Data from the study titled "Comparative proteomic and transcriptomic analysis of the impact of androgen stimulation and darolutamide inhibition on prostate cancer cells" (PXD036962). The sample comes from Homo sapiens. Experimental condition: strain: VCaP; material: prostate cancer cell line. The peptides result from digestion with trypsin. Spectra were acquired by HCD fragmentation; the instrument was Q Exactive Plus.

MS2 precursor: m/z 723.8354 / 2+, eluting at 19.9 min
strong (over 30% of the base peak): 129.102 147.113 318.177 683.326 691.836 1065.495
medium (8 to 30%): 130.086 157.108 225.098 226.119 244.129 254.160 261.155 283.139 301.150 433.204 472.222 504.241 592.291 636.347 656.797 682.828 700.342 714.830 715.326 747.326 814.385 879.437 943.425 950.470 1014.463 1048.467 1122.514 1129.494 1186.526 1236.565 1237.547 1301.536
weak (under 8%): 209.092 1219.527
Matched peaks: 691.84 -> parent-CH4SO++ | 129.10 -> y1-H2O | 318.18 -> y3 | 1065.50 -> b10-CH4SO | 147.11 -> y1 | 683.33 -> b6-NH3 | 1129.49 -> b10 | 636.35 -> b6-CH4SO | 130.09 -> y1-NH3 | 715.33 -> parent-NH3++ | 261.16 -> y2 | 879.44 -> b8-CH4SO | 433.20 -> y4 | 700.34 -> b6 | 254.16 -> b2 | 943.43 -> b8 | 747.33 -> y7 | 504.24 -> y5 | 714.83 -> parent-H2O++ | 472.22 -> b8++ | 1014.46 -> b9 | 1122.51 -> b11-CH4SO | 950.47 -> b9-CH4SO | 1186.53 -> b11 | 1236.57 -> b12-CH4SO | 244.13 -> y2-NH3 | 814.39 -> b7 | 301.15 -> y3-NH3
Sequences that fit:
  RPAM(+15.99)LDNEADGNK [near certain, 99%]
Modifications: oxidation on M4
Mass error: -0.4 ppm
Cleavages seen: 8 of 12
Protein: Ubiquitin carboxyl-terminal hydrolase 7 (USP7, Q93009)
Organism: Homo sapiens
Order not shown by the fragments: R1-P2, A3-D6